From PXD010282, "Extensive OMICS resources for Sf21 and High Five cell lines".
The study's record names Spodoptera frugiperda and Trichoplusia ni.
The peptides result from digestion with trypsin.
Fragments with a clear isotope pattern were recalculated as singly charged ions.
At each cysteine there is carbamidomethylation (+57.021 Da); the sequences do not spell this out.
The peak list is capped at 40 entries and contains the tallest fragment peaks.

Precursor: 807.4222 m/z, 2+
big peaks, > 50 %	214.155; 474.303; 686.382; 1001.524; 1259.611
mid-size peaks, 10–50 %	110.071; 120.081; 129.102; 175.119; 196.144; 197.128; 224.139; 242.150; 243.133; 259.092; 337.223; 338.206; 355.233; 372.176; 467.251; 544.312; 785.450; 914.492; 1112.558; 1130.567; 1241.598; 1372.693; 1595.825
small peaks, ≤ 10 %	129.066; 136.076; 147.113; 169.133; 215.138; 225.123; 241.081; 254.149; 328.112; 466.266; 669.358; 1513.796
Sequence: QLLEESEVPDTVVR (secure, 99%)
PTMs: none
Formula: C69H116N18O26
Theoretical neutral mass: 1612.8308 Da
Precursor error: -0.6 ppm
Intensity explained: 84%
Bond coverage: 10 of 13
Fragment ions: internal-VP-CO = 169.13; y1 = 175.12; internal-VP = 197.13; a2 = 214.16; internal-LE-CO = 215.14; b2-H2O = 224.14; b2-NH3 = 225.12; internal-EE-H2O = 241.08; b2 = 242.15; internal-LE = 243.13; internal-EE = 259.09; b3-H2O = 337.22; b3-NH3 = 338.21; b3 = 355.23; internal-LEE = 372.18; b4-H2O = 466.27; b4-NH3 = 467.25; y4 = 474.30; y6-NH3 = 669.36; y6 = 686.38; y7 = 785.45; y8 = 914.49; y9 = 1001.52; y10-H2O = 1112.56; y10 = 1130.57; b11 = 1241.60; y11 = 1259.61; y12 = 1372.69